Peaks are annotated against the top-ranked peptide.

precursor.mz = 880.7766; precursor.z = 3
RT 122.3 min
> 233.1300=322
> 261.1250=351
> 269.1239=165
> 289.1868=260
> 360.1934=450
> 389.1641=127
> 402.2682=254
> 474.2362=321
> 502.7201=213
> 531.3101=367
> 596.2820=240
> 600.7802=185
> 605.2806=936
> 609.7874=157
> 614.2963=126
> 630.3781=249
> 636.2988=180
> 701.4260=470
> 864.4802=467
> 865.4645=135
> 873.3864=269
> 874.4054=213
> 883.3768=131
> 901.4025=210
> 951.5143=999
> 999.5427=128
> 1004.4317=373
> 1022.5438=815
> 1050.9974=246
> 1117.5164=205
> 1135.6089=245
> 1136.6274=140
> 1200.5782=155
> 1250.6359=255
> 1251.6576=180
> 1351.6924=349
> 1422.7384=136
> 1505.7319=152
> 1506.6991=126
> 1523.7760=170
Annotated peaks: a2 (233.1300), b2 (261.1250), int(PGN) (269.1239), y3 (289.1868), b3 (360.1934), int(TATD) (389.1641), y4 (402.2682), b4 (474.2362), y5 (531.3101), b5 (605.2806), int(PGNMLT) (614.2963), y6 (630.3781), y8 (864.4802), b8 (873.3864), y9 (951.5143), b9 (1004.4317), y10 (1022.5438), b10 (1117.5164), y13 (1351.6924), y14 (1422.7384), y15 (1523.7760)
Peptide: M[Oxidation]LVNMPGNMLTATDLASYAVELAAK (99%)
PTMs: oxidation on M1
Precursor mass error: +2.7 ppm
Bond coverage: 16 of 24
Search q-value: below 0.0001
Source protein: Probable cytosol aminopeptidase (pepA, A0ABN3ZFQ5)
Protein positions: 183-207
Taxon: Bacillus atrophaeus
Neutral mass: 2639.308 Da
Order taken from the database: M1-L2, P6-N8, T13-L15, Y18-A19, A23-K25

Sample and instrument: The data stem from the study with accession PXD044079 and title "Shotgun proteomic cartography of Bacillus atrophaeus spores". The sample originates from Bacillus atrophaeus ATCC 9372. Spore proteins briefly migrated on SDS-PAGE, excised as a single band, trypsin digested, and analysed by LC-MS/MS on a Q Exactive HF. Experimental condition: strain: ATCC 9372; material: spores; extract: SDS-PAGE single band, trypsin digest. The peptides result from digestion with trypsin. Source instrument: Q Exactive HF.